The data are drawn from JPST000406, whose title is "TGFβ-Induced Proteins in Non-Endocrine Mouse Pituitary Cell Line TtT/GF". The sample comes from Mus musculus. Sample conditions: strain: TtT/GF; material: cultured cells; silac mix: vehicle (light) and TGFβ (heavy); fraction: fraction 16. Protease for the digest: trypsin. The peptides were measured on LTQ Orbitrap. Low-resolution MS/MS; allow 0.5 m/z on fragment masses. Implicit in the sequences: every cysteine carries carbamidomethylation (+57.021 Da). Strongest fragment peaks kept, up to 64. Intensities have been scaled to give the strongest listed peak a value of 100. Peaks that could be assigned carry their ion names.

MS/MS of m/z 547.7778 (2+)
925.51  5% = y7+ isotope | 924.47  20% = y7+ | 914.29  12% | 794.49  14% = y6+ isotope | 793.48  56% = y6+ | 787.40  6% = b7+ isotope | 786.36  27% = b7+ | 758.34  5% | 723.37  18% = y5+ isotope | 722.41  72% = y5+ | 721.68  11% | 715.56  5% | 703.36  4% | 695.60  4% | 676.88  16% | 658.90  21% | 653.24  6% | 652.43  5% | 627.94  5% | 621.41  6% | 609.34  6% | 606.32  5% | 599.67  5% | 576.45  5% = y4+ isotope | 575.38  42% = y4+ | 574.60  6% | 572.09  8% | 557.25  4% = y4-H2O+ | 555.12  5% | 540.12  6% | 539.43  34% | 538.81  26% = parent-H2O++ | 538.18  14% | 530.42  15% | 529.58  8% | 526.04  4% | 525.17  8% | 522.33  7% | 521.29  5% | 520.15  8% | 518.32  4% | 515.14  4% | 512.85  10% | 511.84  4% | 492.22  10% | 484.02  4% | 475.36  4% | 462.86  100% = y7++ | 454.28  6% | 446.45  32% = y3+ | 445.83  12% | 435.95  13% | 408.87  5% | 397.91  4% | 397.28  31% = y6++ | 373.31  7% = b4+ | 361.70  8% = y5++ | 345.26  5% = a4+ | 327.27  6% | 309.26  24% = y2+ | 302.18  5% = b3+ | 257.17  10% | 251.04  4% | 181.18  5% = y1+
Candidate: GLMAFEHQR[Label:13C(6)]
Confidence: 99%
Not ruled out: -
Calculated monoisotopic mass: 1093.5434 Da | Matched intensity: 60% | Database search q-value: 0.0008 | Protein's organism: Mus musculus | Neutral mass: 1093.541 Da | Residues the ladder does not order: G1-L2